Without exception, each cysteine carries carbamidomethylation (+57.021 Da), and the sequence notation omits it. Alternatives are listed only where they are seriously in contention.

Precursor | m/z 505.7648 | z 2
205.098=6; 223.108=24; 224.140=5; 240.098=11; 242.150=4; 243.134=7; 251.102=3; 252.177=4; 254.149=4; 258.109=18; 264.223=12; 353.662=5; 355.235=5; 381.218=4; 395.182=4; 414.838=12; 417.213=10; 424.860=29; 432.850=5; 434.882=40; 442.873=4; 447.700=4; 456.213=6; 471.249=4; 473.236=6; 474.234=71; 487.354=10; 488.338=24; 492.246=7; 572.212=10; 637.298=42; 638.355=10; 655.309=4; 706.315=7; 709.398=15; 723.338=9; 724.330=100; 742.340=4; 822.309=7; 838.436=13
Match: ATEAGSLEAR[+6.0201] (leaning, 80%); else something unlisted (doubtful, 20%)
Neutral mass: 1009.515 Da
Interpreted peaks: y2 at 252.177, y3 at 381.218, y6 at 638.355, y7 at 709.398, y8 at 838.436

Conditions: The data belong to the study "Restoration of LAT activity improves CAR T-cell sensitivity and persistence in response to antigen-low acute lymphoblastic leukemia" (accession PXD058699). Origin (species): Homo sapiens. Recorded for this sample: strain: Jurkat (CD22BBz CAR clone) co-incubated with NALM6; material: cells; time: 15 min co-incubation; extract: phosphopeptides (TiO2 and Fe-NTA enrichment); fraction: high pH fraction 6. Enzymatic digestion was performed using trypsin. Fragmentation: HCD; instrument: Q Exactive HF-X.